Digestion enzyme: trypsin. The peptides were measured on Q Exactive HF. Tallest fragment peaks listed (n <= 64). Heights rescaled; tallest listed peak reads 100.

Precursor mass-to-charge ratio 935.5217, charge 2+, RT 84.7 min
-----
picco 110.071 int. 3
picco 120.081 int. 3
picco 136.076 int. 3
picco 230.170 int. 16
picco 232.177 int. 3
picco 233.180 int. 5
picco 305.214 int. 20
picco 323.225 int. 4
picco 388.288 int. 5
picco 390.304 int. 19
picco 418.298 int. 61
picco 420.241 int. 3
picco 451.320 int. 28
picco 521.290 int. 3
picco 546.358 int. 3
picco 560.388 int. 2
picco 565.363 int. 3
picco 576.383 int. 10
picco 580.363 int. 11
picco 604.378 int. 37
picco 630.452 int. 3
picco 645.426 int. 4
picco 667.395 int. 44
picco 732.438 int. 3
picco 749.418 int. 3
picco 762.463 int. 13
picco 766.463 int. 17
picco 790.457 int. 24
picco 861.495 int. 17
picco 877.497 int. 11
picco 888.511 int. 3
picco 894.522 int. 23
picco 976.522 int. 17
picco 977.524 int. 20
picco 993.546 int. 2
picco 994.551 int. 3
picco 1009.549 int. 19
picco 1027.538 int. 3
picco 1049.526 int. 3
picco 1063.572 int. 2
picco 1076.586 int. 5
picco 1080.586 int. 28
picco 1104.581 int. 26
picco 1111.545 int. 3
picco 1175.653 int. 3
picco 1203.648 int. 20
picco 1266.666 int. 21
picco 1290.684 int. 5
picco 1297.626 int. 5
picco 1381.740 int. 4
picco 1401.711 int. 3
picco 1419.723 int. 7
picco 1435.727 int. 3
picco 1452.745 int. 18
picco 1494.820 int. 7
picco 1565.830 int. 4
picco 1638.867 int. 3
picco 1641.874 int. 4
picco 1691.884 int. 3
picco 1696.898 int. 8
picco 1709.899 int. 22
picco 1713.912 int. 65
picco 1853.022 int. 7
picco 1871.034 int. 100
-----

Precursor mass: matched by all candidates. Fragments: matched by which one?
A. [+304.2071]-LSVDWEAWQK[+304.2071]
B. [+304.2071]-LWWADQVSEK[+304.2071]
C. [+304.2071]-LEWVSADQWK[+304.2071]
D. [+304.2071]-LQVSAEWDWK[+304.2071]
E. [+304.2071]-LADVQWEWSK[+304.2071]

Selected: B, [+304.2071]-LWWADQVSEK[+304.2071]. How many b and y ions does each candidate match? 5 for A, 18 for B, 4 for C, 6 for D and 5 for E.

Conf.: 0.99
Peak annotations: y1 +K[+304.2071] 451.320 | y2 +E 580.363 | y3 +S 667.395 | y4 +V 766.463 | y5 +Q 894.522 | y6 +D 1009.549 | y7 +A 1080.586 | y8 +W 1266.666 | y9 +W 1452.745 | b1 +[+304.2071]-L 418.298 | b2 +W 604.378 | b3 +W 790.457 | b4 +A 861.495 | b5 +D 976.522 | b6 +Q 1104.581 | b7 +V 1203.648 | b8 +S 1290.684 | b9 +E 1419.723 | y5-NH3 877.497 | y9-NH3 1435.727 | b9-H2O 1401.711 | a1 390.304 | a2 576.383 | a3 762.463 | a6 1076.586 | a7 1175.653 | tag ion 305.214 | b5 isotope 977.524